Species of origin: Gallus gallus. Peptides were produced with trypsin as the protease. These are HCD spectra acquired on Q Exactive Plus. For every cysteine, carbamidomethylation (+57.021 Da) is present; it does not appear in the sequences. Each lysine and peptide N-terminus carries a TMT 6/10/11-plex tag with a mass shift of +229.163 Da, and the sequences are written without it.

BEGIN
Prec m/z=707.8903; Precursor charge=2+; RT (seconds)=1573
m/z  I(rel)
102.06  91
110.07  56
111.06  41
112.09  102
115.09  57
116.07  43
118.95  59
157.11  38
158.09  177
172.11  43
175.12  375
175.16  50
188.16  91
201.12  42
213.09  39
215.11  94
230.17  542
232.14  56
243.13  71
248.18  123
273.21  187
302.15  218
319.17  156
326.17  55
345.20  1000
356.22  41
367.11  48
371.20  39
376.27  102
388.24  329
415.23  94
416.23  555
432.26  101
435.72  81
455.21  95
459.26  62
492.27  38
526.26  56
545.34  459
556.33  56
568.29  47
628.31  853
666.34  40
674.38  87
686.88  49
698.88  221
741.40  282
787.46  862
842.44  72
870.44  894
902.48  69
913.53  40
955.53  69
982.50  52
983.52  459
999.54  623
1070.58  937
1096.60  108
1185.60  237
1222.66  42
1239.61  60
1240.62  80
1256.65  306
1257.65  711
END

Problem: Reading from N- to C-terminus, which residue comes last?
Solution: R, arginine.

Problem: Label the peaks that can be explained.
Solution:
175.12 y1+
232.14 y2+
319.17 y3+
432.26 y4+
545.34 y5+
674.38 y6+
787.46 y7+
999.54 y9+
1070.58 y10+
345.20 b1+
416.23 b2+
628.31 b4+
741.40 b5+
870.44 b6+
983.52 b7+
1096.60 b8+
157.11 y1-H2O+
158.09 y1-NH3+
215.11 y2-NH3+
302.15 y3-NH3+
415.23 y4-NH3+
1222.66 b10-H2O+
388.24 a2+
842.44 a6+
955.53 a7+
698.88 precursor-H2O++
201.12 int LS
213.09 int PD
243.13 int LE
326.17 int PDL
356.22 int LEL
455.21 int PDLE
568.29 int PDLEL
102.06 E immonium
112.09 R-NH3 immonium
230.17 intact tag

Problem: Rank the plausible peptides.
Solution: DAPDLELLSGR - firm, 99%

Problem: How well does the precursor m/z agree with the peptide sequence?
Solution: Calc. m/z 707.8906, error -0.4 ppm.

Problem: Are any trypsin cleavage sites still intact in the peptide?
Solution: It has none.

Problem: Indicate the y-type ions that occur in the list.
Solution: y1, y2, y3, y4, y5, y6, y7, y9 and y10.

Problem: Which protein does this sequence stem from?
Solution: peptidylprolyl isomerase (FKBP8, A0A8V1A2D9), residues 248 to 258.